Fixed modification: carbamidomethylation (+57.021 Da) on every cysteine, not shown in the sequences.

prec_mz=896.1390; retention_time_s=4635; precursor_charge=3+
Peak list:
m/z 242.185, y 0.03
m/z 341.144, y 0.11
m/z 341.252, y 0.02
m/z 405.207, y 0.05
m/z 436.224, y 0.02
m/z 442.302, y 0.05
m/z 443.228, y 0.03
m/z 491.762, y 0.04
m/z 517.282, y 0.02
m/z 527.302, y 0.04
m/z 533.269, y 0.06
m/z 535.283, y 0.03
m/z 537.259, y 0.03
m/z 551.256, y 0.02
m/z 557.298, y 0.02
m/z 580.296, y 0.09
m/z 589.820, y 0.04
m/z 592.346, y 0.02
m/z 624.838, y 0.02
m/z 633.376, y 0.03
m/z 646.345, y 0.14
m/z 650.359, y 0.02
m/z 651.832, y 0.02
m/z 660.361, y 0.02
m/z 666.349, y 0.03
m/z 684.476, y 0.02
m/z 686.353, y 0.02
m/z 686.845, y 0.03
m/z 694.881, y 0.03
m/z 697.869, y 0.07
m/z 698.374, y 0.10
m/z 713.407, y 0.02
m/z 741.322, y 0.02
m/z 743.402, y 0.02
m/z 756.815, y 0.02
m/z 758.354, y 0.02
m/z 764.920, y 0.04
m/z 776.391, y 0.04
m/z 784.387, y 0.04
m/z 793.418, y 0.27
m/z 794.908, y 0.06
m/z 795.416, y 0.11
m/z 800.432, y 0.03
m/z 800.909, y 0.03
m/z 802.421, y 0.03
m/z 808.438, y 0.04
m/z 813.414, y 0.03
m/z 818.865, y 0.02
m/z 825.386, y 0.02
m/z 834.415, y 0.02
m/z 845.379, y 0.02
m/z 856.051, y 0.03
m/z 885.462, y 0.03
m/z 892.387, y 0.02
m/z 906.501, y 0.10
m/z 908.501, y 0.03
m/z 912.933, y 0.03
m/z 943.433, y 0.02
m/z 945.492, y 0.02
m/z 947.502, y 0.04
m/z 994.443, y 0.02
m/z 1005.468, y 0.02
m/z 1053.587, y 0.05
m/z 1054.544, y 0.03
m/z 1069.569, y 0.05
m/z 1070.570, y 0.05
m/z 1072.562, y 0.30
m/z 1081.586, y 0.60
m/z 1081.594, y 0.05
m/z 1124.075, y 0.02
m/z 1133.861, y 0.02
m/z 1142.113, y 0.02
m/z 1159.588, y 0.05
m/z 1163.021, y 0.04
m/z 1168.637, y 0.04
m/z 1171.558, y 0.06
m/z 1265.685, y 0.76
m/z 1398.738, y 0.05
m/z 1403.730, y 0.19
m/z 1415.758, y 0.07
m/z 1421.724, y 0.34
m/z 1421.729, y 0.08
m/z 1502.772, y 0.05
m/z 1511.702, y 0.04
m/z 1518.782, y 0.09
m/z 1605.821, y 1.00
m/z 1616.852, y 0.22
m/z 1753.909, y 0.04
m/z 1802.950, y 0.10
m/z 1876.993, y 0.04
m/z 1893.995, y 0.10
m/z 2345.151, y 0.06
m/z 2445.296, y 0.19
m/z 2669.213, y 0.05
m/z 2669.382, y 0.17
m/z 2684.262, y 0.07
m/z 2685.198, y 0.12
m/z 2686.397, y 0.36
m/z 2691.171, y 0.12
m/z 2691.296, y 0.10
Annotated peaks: [(1605.821, "y14"), (1265.685, "y11"), (1081.586, "b11"), (2686.397, "p"), (793.418, "y7"), (1403.730, "b14-H2O"), (646.345, "y6"), (341.144, "internal-PNE"), (906.501, "y8"), (698.374, "y12++ isotope"), (1893.995, "b18"), (1518.782, "b15"), (1421.729, "b14"), (697.869, "y12++"), (533.269, "y5"), (794.908, "y14-NH3++"), (1070.570, "y9 isotope"), (405.207, "y4"), (442.302, "b4"), (1053.587, "a11"), (1069.569, "y9"), (947.502, "b18++"), (1876.993, "b18-NH3"), (491.762, "b10++"), (776.391, "y7-NH3"), (589.820, "b12++"), (1168.637, "y10"), (885.462, "b9"), (800.909, "b16-NH3++"), (242.185, "b2"), (800.432, "b16-H2O++"), (535.283, "y9++"), (624.838, "y11-NH3++"), (341.252, "b3")]
Proposed sequence: IKVTGPDSSPVPNEPVYLFLQNSGK (confidence 99%)
Error: -2.3 ppm | Explained intensity: 57% | Bonds covered: 16 of 24 | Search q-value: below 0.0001

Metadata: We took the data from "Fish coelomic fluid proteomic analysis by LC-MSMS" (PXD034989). Digest: trypsin. Acquisition was done on timsTOF Pro.